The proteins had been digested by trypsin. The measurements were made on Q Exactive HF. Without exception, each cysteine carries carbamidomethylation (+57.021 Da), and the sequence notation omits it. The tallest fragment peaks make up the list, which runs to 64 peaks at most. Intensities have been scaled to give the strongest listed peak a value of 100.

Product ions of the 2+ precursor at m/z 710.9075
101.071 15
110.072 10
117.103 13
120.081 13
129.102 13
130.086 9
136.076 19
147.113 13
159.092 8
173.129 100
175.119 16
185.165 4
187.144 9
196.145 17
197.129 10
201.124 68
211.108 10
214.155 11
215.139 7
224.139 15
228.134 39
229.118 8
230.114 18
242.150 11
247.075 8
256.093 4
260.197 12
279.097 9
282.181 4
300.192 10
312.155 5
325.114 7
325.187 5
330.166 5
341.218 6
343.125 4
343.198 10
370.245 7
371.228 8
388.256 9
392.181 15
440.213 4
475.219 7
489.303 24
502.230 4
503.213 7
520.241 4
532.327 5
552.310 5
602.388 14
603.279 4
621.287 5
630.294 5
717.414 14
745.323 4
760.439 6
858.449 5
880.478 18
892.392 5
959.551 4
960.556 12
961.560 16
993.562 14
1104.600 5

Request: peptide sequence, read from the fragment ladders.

Precursor at m/z 710.9075 and 2+, hence neutral mass 1419.800 Da.

From a start of water plus a proton (19.018), the y ions read from the C-terminal end:
y1 147.113: +128.095 = K
y2 260.197: +113.084 = L/I
y3 388.256: +128.059 = Q
y4 489.303: +101.047 = T
y5 602.388: +113.085 = L/I
y6 717.414: +115.026 = D
y7 880.478: +163.064 = Y
y8 993.562: +113.084 = L/I
What is left from the last y ion to MH+: 427.25 = an unread stretch

The b series goes from the N-terminus, and its starting value is a proton (1.007):
b2 201.124: +200.117 = a gap that fits L/I + S, or T + V (order open)
b3 300.192: +99.068 = V

Between the cleavages of b 300.192 and y 993.562, by the precursor mass: 128.06 = Q

Together the steps give [200.117 Da]VQLYDLTQLK, with each open stretch written as its mass. L is written for L/I.

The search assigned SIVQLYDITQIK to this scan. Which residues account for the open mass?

Gap 200.117 -> SI (200.116)
The whole peptide comes to 1419.797 Da, against 1419.800 measured.

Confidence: 99%
Peak annotations: Imm-Q at 101.071; y1-H2O at 129.102; y1-NH3 at 130.086; Imm-Y at 136.076; y1 at 147.113; a2 at 173.129; internal IT-CO at 187.144; internal IT-H2O at 197.129; b2 at 201.124; internal QL-CO at 214.155; internal IT at 215.139; internal VQ at 228.134; internal DI at 229.118; internal TQ at 230.114; internal QL at 242.150; y2 at 260.197; internal YD at 279.097; b3-H2O at 282.181; b3 at 300.192; internal DIT-H2O at 312.155; internal ITQ-H2O at 325.187; internal DIT at 330.166; internal IVQ at 341.218; internal ITQ at 343.198; y3-H2O at 370.245; y3-NH3 at 371.228; y3 at 388.256; internal LYD at 392.181; y4 at 489.303; internal QLYD at 520.241; y9-H2O++ at 552.310; y5 at 602.388; y6 at 717.414; y7 at 880.478; y8 at 993.562; y9-NH3 at 1104.600